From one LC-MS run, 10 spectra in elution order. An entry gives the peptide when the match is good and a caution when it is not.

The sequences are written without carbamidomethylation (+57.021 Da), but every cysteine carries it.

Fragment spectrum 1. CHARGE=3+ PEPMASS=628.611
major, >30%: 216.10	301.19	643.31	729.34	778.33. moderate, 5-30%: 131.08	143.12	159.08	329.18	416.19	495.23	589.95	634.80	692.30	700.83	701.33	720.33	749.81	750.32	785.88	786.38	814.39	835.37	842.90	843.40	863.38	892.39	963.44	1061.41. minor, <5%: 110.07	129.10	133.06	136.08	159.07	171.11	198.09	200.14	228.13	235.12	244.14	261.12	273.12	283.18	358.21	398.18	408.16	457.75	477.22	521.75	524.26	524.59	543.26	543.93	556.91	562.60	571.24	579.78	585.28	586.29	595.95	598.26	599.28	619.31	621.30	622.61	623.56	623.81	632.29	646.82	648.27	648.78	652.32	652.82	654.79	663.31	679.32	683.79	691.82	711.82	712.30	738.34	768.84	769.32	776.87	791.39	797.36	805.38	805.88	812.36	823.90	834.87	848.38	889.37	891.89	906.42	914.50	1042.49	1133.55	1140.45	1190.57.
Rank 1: TGGIGDSRPPS(+79.97)FHPHAGGG, 0.95; else TGGIGDS(+79.97)RPPSFHPHAGGG, 0.05
The peaks do not settle the modification site.
Modified residues: phosphorylation on S11
Backbone bonds with an ion: 13 of 18
Species: Homo sapiens
Specificity: one end was not made by the enzyme
Ions assigned for the first candidate: 729.34 is y15-98^2, 778.33 is y15^2, 216.10 is b3, 301.19 is a4, 643.31 is y13-98^2, 495.23 is y6, 814.39 is y17-98^2, 143.12 is GI-28 internal, 159.08 is b2, 692.30 is y13^2, 843.40 is y18-98^2 M+1, 842.90 is y18-98^2, 786.38 is y16-98^2 M+1, 863.38 is y17^2, 701.33 is y14-98^2 M+1, 700.83 is y14-98^2, 785.88 is y16-98^2, 131.08 is a2, 329.18 is b4, 892.39 is y18^2 M+1, 750.32 is y14^2 M+1, 749.81 is y14^2, 416.19 is GDSR internal, 835.37 is y16^2 M+1, 235.12 is HP internal, 683.79 is y13-17^2, 891.89 is y18^2, 1140.45 is y11, 622.61 is precursor-18^3, 398.18 is y5, 198.09 is b3-18, 171.11 is GI internal, 834.87 is y16^2, 595.95 is precursor-98^3, 228.13 is GGI internal, 648.78 is y12^2, 1042.49 is y11-98, 769.32 is y15-18^2, 556.91 is y16^3, 632.29 is y7, 812.36 is b15^2, 110.07 is immonium H, 848.38 is y9-98, 261.12 is y4, 244.14 is SR internal, 521.75 is y11-98^2, 133.06 is y2

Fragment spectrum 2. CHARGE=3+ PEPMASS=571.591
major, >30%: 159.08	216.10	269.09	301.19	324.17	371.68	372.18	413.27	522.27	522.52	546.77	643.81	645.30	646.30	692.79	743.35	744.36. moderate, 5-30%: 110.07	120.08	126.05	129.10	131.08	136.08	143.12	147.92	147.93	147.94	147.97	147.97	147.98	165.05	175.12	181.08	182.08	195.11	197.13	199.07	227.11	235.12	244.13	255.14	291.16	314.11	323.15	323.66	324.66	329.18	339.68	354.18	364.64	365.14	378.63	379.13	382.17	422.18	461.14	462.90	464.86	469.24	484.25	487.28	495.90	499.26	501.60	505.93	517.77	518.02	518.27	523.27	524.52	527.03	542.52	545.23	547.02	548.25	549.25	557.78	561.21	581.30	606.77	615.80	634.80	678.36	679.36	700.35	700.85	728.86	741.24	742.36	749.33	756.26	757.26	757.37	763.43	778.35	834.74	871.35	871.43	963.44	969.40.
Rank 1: TGGIGDSRPPS(+79.97)FHPHA, 0.95
Modified residues: phosphorylation on S11
Backbone bonds with an ion: 7 of 15
Species: Homo sapiens
Specificity: one end was not made by the enzyme
Ions assigned: 643.81 is y12-98^2, 692.79 is y12^2, 216.10 is b3, 744.36 is b8, 301.19 is a4, 324.17 is y3, 159.08 is b2, 646.30 is b13-98^2, 728.86 is y14-98^2, 557.78 is y10-98^2, 606.77 is y10^2, 757.37 is y15-98^2, 131.08 is a2, 700.85 is y13-98^2 M+1, 227.11 is y2, 749.33 is y13^2, 700.35 is y13-98^2, 871.43 is y8-98, 969.40 is y8, 110.07 is immonium H, 329.18 is b4, 120.08 is immonium F

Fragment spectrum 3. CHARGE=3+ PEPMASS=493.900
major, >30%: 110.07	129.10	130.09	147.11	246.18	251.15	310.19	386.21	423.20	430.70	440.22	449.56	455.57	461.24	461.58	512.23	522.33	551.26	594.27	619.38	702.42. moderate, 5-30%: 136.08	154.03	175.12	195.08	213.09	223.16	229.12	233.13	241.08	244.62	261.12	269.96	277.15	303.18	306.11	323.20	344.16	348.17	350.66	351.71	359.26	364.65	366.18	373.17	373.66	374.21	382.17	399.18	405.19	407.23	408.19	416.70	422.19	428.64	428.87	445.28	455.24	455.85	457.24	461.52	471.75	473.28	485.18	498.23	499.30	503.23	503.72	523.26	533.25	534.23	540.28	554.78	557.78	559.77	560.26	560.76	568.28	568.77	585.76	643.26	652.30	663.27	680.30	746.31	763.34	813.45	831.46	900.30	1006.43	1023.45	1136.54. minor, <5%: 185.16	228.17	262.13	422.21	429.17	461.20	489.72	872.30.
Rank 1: HLDGQET(+79.97)PYLVK, 0.99
Modified residues: phosphorylation on T7
Backbone bonds with an ion: 10 of 11
Species: Homo sapiens
Specificity: one end was not made by the enzyme
Ions assigned: 619.38 is y5, 551.26 is b5, 461.58 is precursor-98^3 M+1, 147.11 is y1, 461.24 is precursor-98^3, 251.15 is b2, 702.42 is y6-98, 310.19 is y5^2, 130.09 is y1-17, 110.07 is immonium H, 423.20 is b4, 129.10 is y1-18, 512.23 is b9-98^2, 246.18 is y2, 522.33 is y4, 430.70 is b8-98^2, 763.34 is b7-98, 359.26 is y3, 374.21 is PYL internal, 680.30 is b6, 366.18 is b3, 223.16 is a2, 568.77 is b10-98^2, 348.17 is b3-18, 351.71 is y6-98^2, 233.13 is PY-28 internal, 831.46 is y7-98, 1023.45 is b9-98, 473.28 is PYLV internal, 136.08 is immonium Y, 261.12 is PY internal, 382.17 is b7-98^2, 663.27 is b6-17, 533.25 is b5-18, 1136.54 is b10-98, 523.26 is a5, 534.23 is b5-17, 229.12 is LD internal, 652.30 is a6, 405.19 is b4-18, 277.15 is YL internal, 228.17 is y2-18

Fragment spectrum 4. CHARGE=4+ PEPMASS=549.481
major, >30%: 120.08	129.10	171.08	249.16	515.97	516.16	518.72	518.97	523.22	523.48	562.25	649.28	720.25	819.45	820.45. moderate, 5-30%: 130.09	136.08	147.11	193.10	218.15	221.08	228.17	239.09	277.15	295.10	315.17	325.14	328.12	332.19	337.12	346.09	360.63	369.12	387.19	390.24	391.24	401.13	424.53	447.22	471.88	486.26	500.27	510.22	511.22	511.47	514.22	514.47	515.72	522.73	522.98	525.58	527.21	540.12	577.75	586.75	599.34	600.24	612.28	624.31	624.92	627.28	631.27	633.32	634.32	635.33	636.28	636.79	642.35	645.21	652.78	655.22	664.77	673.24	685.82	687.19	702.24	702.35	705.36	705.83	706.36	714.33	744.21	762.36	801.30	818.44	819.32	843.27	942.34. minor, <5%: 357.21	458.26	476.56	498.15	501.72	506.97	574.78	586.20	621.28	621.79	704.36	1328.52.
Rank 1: S(+79.97)MDDDFGVVKEEISDDNAK as its M+1 isotope, 0.99
Modified residues: phosphorylation on S1
Backbone bonds with an ion: 10 of 18
Species: Homo sapiens
Ions assigned: 649.28 is y6, 129.10 is y1-18, 120.08 is immonium F, 562.25 is y5, 447.22 is y4, 147.11 is y1, 332.19 is y3, 624.31 is y11^2, 218.15 is y2, 130.09 is y1-17, 325.14 is y6^2, 315.17 is y3-17, 762.36 is y7, 631.27 is y6-18, 702.35 is y13^2, 501.72 is y9-18^2, 574.78 is y10^2

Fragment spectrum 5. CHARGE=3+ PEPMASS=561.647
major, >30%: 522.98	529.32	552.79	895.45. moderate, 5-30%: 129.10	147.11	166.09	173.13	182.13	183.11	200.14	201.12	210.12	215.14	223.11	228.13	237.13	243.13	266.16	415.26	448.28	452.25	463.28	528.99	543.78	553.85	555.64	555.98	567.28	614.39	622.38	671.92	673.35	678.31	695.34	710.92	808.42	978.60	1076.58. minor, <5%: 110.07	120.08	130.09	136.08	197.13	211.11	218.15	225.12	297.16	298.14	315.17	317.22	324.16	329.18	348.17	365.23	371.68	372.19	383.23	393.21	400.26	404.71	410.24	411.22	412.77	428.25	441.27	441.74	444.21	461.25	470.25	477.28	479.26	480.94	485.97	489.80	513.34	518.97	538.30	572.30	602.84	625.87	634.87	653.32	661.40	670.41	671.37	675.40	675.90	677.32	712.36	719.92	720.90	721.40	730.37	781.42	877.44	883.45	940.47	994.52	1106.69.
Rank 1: EIVHKPGPITLT(+79.97)VAK, 0.70; else EIVHKPGPIT(+79.97)LTVAK, 0.30
The peaks do not settle the modification site.
Species: Homo sapiens
Ions assigned for the first candidate: 529.32 is precursor-98^3 M+1, 215.14 is a2, 528.99 is precursor-98^3, 200.14 is y2-18, 695.34 is y6-17, 671.92 is y13-98^2, 978.60 is y10-98, 622.38 is y12-98^2, 553.85 is y11-98^2, 129.10 is y1-18, 243.13 is b2, 555.98 is precursor-18^3 M+1, 147.11 is y1, 555.64 is precursor-18^3, 614.39 is y6-98, 1076.58 is y10, 808.42 is y7-17, 201.12 is y2-17, 218.15 is y2, 721.40 is y13^2 M+1, 720.90 is y13^2, 400.26 is y4-98, 461.25 is b4-18, 671.37 is y12^2, 225.12 is b2-18, 404.71 is y7-17^2, 297.16 is y5-18^2, 719.92 is b14-98^2, 602.84 is y11^2, 480.94 is y13^3, 477.28 is b9-18^2, 110.07 is immonium H, 479.26 is b4, 348.17 is y6-17^2, 712.36 is y6, 317.22 is y3, 130.09 is y1-17, 412.77 is y8-98^2, 1106.69 is y11-98, 489.80 is y10-98^2, 634.87 is b12-98^2, 441.27 is y9-98^2, 513.34 is y5-98

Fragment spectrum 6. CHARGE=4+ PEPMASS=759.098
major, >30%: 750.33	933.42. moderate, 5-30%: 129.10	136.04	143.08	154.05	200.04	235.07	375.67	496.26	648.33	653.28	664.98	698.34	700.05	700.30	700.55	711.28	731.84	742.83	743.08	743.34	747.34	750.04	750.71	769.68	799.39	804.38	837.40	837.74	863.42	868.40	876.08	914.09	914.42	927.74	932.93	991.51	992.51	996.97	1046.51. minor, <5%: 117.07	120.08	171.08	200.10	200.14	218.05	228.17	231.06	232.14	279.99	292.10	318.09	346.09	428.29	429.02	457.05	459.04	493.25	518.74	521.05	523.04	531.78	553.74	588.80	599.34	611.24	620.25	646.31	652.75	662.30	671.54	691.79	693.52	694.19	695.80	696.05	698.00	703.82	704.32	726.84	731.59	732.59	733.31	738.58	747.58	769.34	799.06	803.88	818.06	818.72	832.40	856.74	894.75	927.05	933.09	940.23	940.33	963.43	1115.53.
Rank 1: SMDQ(+0.98)DFGVVKEEIFDDNAKLPCFNGR as its M+1 isotope, 0.65; else SMDQDFGVVKEEIFDDNAKLPCFNGR as its M+2 isotope, 0.15; else SMDQDFGVVKEEIFDDN(+0.98)AKLPCFNGR as its M+1 isotope, 0.05
The extra dalton could be deamidation or an isotope peak.
Ions assigned for the first candidate: 750.33 is y6, 863.42 is y7, 375.67 is y6^2, 496.26 is y8^2, 653.28 is y5, 992.51 is y8 M+1, 991.51 is y8, 646.31 is y11^2, 493.25 is y4, 588.80 is y10^2, 531.78 is y9^2, 704.32 is y12^2 M+1, 703.82 is y12^2, 120.08 is immonium F, 232.14 is y2, 733.31 is y6-17

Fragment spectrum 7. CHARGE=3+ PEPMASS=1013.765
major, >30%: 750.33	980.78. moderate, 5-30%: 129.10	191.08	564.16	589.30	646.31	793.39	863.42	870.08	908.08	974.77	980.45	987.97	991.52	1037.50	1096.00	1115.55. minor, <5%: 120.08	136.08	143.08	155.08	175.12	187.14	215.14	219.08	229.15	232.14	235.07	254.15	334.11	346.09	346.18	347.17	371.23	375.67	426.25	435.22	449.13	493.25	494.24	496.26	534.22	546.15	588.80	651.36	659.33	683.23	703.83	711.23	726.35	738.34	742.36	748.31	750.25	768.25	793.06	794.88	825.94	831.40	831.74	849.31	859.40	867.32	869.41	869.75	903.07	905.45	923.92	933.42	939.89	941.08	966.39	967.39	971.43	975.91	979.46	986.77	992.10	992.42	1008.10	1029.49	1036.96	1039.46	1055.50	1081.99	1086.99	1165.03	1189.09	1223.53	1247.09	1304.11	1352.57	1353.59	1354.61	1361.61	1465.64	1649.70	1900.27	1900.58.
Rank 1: SMDDDFGVVKEEIS(+79.97)DDNAKLPCFNGR as its M+1 isotope, 0.99
Modified residues: phosphorylation on S14
Backbone bonds with an ion: 21 of 25
Species: Homo sapiens
Ions assigned: 980.78 is precursor-98^3, 750.33 is y6, 863.42 is y7, 1037.50 is y18-98^2, 1096.00 is b20-98^2, 987.97 is y17-98^2, 1115.55 is y20-98^2, 646.31 is y11^2, 191.08 is a2, 564.16 is b5, 991.52 is y8, 589.30 is y10^2 M+1, 923.92 is y16-98^2, 496.26 is y8^2, 1361.61 is y24-98^2, 588.80 is y10^2, 232.14 is y2, 1189.09 is y21-98^2, 867.32 is b8, 967.39 is b9 M+1, 794.88 is y14-98^2, 219.08 is b2, 1039.46 is b19-98^2, 859.40 is y15-98^2, 966.39 is b9, 750.25 is b7-18, 334.11 is b3, 738.34 is y13-98^2, 375.67 is y6^2, 939.89 is b17-98^2, 768.25 is b7, 1352.57 is b12, 703.83 is y12^2, 711.23 is b6, 1223.53 is b11, 449.13 is b4, 1465.64 is b13, 546.15 is b5-18, 1036.96 is y17^2, 1304.11 is y23-98^2, 346.18 is y3, 493.25 is y4, 175.12 is y1, 1649.70 is b15-98, 120.08 is immonium F, 346.09 is DDD internal, 683.23 is a6, 849.31 is b8-18

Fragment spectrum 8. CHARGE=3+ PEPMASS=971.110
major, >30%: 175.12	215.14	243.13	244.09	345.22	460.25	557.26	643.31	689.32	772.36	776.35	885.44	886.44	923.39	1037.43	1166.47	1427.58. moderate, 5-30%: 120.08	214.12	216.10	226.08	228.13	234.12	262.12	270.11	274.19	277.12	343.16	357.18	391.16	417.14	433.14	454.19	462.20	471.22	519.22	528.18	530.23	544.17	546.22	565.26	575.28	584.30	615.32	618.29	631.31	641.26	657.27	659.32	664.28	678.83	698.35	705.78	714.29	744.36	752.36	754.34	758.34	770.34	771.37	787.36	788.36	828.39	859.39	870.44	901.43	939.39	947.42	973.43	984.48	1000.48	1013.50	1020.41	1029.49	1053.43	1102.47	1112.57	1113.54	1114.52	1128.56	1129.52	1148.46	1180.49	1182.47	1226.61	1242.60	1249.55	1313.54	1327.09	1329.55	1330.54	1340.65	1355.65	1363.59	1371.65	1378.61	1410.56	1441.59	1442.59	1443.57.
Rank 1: IEPGDM(+31.99)LLQVNEINFENM(+15.99)SNDDAVR, 0.85
Modified residues: dioxidation on M6 and oxidation on M18
Backbone bonds with an ion: 18 of 24
Species: Homo sapiens
Ions assigned: 776.35 is y7, 1037.43 is y9, 175.12 is y1, 1166.47 is y10, 1427.58 is y12, 243.13 is b2, 345.22 is y3, 923.39 is y8, 557.26 is y5-18, 689.32 is y6, 244.09 is NE internal, 215.14 is a2, 460.25 is y4, 1313.54 is y11, 973.43 is y9-64, 575.28 is y5, 120.08 is immonium F, 274.19 is y2, 343.16 is VNE internal, 471.22 is QVNE internal, 519.22 is y9^2, 262.12 is NF internal, 657.27 is y11^2, 1029.49 is b9, 901.43 is b8, 357.18 is NEI internal, 234.12 is NF-28 internal, 546.22 is PGDM(+31.99)L internal, 1128.56 is b10, 1410.56 is y12-17, 270.11 is PGD internal, 1020.41 is y9-17, 1363.59 is y12-64, 1148.46 is y10-18, 391.16 is NFE internal, 214.12 is VN internal, 433.14 is PGDM(+31.99) internal, 714.29 is y12^2, 1102.47 is y10-64, 228.13 is QV internal, 1371.65 is b12, 859.39 is y8-64, 226.08 is NE-18 internal, 1242.60 is b11, 216.10 is NE-28 internal, 277.12 is FE internal, 462.20 is y8^2, 758.34 is y7-18, 1249.55 is y21-17^2, 770.34 is b7-18, 705.78 is y12-17^2

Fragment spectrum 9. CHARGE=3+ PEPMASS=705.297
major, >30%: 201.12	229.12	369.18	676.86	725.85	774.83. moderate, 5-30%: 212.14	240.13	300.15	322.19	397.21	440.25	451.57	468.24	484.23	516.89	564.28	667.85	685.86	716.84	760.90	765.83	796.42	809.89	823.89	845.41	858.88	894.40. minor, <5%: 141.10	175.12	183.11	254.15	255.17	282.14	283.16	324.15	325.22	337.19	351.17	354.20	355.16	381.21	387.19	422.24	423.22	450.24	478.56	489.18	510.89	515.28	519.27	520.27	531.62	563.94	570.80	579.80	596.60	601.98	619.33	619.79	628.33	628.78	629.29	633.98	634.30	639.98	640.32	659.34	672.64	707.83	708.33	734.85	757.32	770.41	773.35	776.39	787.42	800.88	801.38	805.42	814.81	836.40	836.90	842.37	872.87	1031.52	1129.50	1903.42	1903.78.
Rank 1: DLAS(+79.97)VPPELTAS(+79.97)RQS(+79.97)FR, 0.75; else DLAS(+79.97)VPPELT(+79.97)ASRQS(+79.97)FR, 0.15
The peaks do not settle the modification site.
Species: Homo sapiens
Ions assigned for the first candidate: 725.85 is y12-98^2, 201.12 is a2, 774.83 is y12^2, 229.12 is b2, 369.18 is b4-98, 468.24 is b5-98, 765.83 is y12-18^2, 300.15 is b3, 322.19 is y2, 894.40 is y15-98^2, 858.88 is y14-98^2, 564.28 is y9-98^2, 175.12 is y1, 324.15 is PPE internal, 282.14 is b3-18, 423.22 is VPPE internal, 489.18 is y3, 773.35 is y5, 672.64 is precursor-98^3, 842.37 is y6-98, 519.27 is y4-98

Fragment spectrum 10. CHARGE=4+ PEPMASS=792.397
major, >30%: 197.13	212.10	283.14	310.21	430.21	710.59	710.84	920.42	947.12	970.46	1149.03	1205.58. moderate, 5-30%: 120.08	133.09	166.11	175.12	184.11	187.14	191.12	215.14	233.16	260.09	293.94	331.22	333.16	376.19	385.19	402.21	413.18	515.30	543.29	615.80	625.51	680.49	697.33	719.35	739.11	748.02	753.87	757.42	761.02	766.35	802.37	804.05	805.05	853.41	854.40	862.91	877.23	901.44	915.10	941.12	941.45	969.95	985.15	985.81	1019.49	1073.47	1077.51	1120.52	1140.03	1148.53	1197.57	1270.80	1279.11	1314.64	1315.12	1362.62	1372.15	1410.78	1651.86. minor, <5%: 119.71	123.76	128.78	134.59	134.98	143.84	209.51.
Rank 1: ITIPNAFIGSDVVDW(+31.99)LYHNVEGFTDRR, 0.90
Modified residues: dioxidation on W15
Backbone bonds with an ion: 17 of 26
Species: Homo sapiens
Ions assigned: 1149.03 is y19^2, 710.84 is y24^4 M+1, 283.14 is PNA internal, 947.12 is y24^3, 1205.58 is y20^2, 710.59 is y24^4, 212.10 is PN internal, 430.21 is PNAF internal, 970.46 is y15^2 M+1, 197.13 is b2-18, 310.21 is b3-18, 920.42 is y14^2, 862.91 is y13^2, 215.14 is b2, 969.95 is y15^2, 697.33 is y11^2, 1279.11 is y21^2, 187.14 is a2, 543.29 is PNAFI internal, 331.22 is y2, 1120.52 is y18^2, 766.35 is y19^3, 166.11 is y2^2, 615.80 is y10^2, 1019.49 is y16^2, 753.87 is y12^2, 1314.64 is y22^2, 1140.03 is y19-18^2, 854.40 is y13-17^2, 120.08 is immonium F, 333.16 is NAF internal, 804.05 is y20^3, 175.12 is y1, 376.19 is y6^2, 260.09 is GSD internal, 757.42 is b7, 184.11 is PN-28 internal

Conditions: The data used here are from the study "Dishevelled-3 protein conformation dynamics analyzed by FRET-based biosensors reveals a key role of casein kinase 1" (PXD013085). The sample under study is from Homo sapiens. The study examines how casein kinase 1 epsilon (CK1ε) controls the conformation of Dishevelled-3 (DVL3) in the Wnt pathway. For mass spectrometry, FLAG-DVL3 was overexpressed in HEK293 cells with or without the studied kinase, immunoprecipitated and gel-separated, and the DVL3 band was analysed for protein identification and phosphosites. Recorded for this sample: strain: HEK293; material: immunoprecipitated FLAG-DVL3 gel band from cells; genotype: FLAG-DVL3 overexpression; extract: TiO2 phosphopeptide enrichment; method: nanoLC-MS/MS DDA HCD, 65 min gradient. Digested with trypsin. Dissociation method: HCD.